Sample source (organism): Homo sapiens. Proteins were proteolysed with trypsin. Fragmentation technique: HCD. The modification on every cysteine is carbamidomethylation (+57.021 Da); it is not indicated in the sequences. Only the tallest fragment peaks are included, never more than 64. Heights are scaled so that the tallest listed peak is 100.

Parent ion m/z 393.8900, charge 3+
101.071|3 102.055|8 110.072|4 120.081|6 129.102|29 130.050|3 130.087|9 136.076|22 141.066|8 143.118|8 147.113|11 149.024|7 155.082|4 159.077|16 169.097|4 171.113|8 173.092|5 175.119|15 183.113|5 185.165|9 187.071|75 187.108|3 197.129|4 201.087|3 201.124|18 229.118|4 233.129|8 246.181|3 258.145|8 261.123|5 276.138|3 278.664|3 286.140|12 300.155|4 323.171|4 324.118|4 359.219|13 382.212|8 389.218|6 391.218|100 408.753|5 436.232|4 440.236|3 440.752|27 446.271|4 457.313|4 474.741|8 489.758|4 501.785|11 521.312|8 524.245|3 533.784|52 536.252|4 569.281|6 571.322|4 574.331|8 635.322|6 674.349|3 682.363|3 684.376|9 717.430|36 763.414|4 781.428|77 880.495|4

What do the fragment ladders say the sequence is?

Precursor record: m/z 393.8900 | charge 3+ | neutral mass 1178.648 Da.

y series (read from the C-terminus; start 19.018, water plus a proton):
y1 147.113: +128.095 = K
y2 246.181: +99.068 = V
y4 521.312: +275.131 = a gap consistent with F + Q, or K + M(+15.99)
y5 684.376: +163.064 = Y
y6 781.428: +97.052 = P
y7 880.495: +99.067 = V
From the final y ion to the full peptide (MH+): 299.16 = a gap consistent with L/I + W

In the b series, reading runs from the N-terminus and begins at a proton (1.007):
b2 171.113: +170.106 = a gap consistent with A + V, or G + L/I
b3 300.155: +129.042 = E

Together the steps give {170.106}EVPY{275.131}VK, with each open stretch written as its mass.

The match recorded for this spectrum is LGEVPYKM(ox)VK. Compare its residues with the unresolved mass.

170.106 = LG (calculated 170.106)
275.131 = KM(ox) (calculated 275.130)
Calculated mass 1178.637 Da; observed 1178.648 Da.

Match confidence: probable, 90%
Annotated peaks:
y1	147.11
y2	246.18
y4	521.31
y5	684.38
y6	781.43
y6(2+)	391.22
y7	880.50
y7(2+)	440.75
y9(2+)	533.78
b2	171.11
b3	300.16
y1-H2O	129.10
y1-NH3	130.09
y4-CH4SO	457.31
y6-CH4SO	717.43
y6-CH4SO(2+)	359.22
y7-CH4SO(2+)	408.75
y9-CH4SO(2+)	501.79
a2	143.12
int GE-CO	159.08
int GE	187.07
int VP	197.13
int EV-CO	201.12
int EV	229.12
int PY-CO	233.13
int PY	261.12
int KM(ox)	276.14
int GEV	286.14
int PYK	389.22
int PYKM(ox)	536.25
int PYKM(ox)V	635.32
immonium E	102.06
immonium Y	136.08